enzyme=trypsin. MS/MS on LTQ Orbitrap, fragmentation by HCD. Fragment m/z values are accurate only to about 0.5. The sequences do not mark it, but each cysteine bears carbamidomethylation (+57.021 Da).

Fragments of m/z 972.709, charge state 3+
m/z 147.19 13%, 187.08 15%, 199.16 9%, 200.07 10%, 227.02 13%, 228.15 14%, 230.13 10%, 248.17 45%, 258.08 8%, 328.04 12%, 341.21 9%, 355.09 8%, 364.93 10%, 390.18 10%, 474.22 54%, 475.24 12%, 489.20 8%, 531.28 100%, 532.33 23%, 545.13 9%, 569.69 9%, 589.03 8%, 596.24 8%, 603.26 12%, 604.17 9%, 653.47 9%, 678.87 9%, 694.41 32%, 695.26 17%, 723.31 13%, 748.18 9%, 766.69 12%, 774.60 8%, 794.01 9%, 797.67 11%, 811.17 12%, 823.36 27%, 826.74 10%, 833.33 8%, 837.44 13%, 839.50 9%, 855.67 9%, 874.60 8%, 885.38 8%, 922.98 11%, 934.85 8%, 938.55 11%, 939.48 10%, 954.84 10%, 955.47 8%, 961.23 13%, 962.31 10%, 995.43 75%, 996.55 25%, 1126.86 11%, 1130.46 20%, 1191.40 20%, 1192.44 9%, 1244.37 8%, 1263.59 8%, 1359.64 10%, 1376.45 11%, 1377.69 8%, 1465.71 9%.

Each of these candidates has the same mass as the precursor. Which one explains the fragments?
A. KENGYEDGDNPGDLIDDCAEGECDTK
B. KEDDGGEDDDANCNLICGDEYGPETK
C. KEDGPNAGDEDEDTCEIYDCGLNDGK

KEDDGGEDDDANCNLICGDEYGPETK (B). Count of matched b and y ions: 7 for A, 14 for B and 6 for C.

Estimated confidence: probable
Assigned peaks: y5 = 531.28 | y9 = 995.43 | y4 = 474.22 | y2 = 248.17 | y6 = 694.41 | y7 = 823.36 | y9 M+1 = 996.55 | y5 M+1 = 532.33 | b11-NH3 = 1130.46 | y6 M+1 = 695.26 | b3++ = 187.08 | b17++ or b9 = 961.23 | y1 = 147.19 | y4 M+1 = 475.24 | y8 = 938.55 | a2 or y2-H2O = 230.13 | b5 = 545.13 | y15++ = 885.38 | y23-H2O++ = 1263.59 | b2 = 258.08 | y9-H2O++ = 489.20 | b12-NH3 = 1244.37 | b3-H2O = 355.09